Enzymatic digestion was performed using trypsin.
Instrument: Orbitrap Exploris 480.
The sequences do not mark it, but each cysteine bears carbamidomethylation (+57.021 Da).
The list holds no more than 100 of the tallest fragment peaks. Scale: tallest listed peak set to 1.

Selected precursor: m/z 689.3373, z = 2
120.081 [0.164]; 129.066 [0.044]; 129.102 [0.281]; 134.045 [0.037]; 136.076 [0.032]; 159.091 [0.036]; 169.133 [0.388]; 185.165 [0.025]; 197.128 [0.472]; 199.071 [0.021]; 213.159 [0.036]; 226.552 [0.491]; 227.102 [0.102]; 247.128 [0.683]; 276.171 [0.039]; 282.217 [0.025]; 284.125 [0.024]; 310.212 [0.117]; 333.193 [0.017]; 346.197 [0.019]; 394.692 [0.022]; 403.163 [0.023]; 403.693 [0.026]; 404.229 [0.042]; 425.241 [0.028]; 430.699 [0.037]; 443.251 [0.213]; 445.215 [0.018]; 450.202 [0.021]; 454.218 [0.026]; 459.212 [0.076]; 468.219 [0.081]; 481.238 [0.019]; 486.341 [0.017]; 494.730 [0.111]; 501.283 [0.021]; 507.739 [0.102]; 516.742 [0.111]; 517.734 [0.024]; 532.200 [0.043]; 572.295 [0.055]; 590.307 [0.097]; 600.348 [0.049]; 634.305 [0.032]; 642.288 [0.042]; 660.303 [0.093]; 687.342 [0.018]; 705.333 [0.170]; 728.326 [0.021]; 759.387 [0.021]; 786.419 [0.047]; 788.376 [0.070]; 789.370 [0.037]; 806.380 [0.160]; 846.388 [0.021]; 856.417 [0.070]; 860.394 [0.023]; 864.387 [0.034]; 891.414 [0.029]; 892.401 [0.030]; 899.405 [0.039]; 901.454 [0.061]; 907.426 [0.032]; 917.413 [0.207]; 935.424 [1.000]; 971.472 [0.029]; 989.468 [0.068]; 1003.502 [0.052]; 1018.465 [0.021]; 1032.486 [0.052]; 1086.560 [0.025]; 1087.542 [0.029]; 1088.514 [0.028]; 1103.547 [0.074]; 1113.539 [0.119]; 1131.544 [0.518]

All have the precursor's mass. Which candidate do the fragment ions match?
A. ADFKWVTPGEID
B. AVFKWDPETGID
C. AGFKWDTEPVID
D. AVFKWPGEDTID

Option C, AGFKWDTEPVID. Count the b and y ions that match: 3 for A, 3 for B, 16 for C and 4 for D.

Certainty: 99%
Ion assignments: 134.045 (y1), 247.128 (y2), 346.197 (y3), 443.251 (y4), 572.295 (y5), 129.066 (b2), 404.229 (b4), 590.307 (b5), 705.333 (b6), 806.380 (b7), 403.693 (b7 2+), 935.424 (b8), 468.219 (b8 2+), 1032.486 (b9), 516.742 (b9 2+), 1131.544 (b10), 425.241 (y4-H2O), 394.692 (b7-H2O 2+), 917.413 (b8-H2O), 459.212 (b8-H2O 2+), 507.739 (b9-H2O 2+), 1113.539 (b10-H2O), 907.426 (a8), 1103.547 (a10), 169.133 (internal PV-CO), 185.165 (internal VI-CO), 197.128 (internal PV), 213.159 (internal VI), 227.102 (internal EP), 276.171 (internal FK), 310.212 (internal PVI), 333.193 (internal GFK), 403.163 (internal WDT), 532.200 (internal WDTE), 120.081 (Imm-F), 159.091 (Imm-W)